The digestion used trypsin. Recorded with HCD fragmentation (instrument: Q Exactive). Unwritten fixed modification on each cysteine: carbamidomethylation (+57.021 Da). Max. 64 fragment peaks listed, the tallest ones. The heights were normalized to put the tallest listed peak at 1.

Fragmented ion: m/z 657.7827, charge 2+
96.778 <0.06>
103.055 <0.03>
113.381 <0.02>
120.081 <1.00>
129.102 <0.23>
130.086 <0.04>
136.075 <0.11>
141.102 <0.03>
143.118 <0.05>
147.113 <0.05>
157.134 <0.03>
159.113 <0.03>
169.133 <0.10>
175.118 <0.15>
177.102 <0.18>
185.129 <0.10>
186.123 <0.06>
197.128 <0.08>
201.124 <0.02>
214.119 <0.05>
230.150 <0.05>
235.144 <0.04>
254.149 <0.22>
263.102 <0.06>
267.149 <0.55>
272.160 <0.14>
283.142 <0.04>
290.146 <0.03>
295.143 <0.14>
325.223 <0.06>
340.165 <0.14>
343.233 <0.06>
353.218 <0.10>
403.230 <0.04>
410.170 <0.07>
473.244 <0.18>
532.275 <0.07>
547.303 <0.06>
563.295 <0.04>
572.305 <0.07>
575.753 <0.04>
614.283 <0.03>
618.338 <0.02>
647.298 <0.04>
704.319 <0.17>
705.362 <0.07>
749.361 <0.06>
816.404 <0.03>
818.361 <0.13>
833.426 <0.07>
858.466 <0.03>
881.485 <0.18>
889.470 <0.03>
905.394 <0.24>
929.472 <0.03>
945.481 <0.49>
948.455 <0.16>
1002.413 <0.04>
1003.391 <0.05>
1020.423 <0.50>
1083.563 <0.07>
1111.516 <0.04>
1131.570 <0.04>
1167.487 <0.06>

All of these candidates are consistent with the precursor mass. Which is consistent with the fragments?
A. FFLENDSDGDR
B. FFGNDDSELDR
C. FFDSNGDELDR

Answer: C
In terms of matched b and y ions, the counts are 5 for A, 7 for B and 12 for C.

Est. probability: 99%
Peak assignments: y(1) (175.118); y(2) (290.146); y(3) (403.230); y(4) (532.275); y(5) (647.298); y(6) (704.319); y(7) (818.361); y(8) (905.394); y(9) (1020.423); y(10) (1167.487); b(2) (295.143); b(3) (410.170); y(9)-H2O (1002.413); y(9)-NH3 (1003.391); a(2) (267.149); int. FD (263.102); immonium F (120.081)